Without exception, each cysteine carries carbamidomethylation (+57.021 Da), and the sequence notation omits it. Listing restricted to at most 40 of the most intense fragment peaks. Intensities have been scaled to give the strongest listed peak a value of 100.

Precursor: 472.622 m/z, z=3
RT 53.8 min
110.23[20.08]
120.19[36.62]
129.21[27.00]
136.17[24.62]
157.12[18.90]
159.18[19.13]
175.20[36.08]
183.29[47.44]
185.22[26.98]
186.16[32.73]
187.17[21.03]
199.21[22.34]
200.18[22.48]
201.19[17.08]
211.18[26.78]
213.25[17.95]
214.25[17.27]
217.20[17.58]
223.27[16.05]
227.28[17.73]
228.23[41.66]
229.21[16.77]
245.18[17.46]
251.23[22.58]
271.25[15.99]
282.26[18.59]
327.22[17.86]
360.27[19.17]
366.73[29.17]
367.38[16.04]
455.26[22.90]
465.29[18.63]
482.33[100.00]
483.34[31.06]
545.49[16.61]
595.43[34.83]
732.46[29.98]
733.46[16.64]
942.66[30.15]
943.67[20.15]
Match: LNVFPIHLPPLR
Match confidence: almost certain, 99%
Alternative assignments: none
Mods: none
Backbone bonds with an ion: 7 of 11
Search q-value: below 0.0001
Taxon: Escherichia coli
Neutral mass: 1414.844 Da
Explained peaks: {"175.20": "y1", "482.33": "y4", "595.43": "y5", "732.46": "y6", "366.73": "y6(2+)", "245.18": "y6(3+)", "942.66": "y8", "545.49": "y9(2+)", "228.23": "b2", "327.22": "b3", "157.12": "y1-H2O", "271.25": "y2-NH3", "465.29": "y4-NH3", "211.18": "b2-NH3", "200.18": "a2", "110.23": "H immonium", "120.19": "F immonium", "483.34": "y4 iso1", "733.46": "y6 iso1", "943.67": "y8 iso1"}

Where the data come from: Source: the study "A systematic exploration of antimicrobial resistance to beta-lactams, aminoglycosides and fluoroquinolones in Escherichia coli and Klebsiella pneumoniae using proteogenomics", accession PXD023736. The sample material stems from Escherichia coli. Sample conditions: material: cell pellet; medium: Mueller-Hinton II broth; time: overnight culture. Proteins were proteolysed with trypsin. Acquisition details: instrument Orbitrap Fusion Lumos, fragmentation HCD. Expect fragment mass errors of up to 0.5 m/z.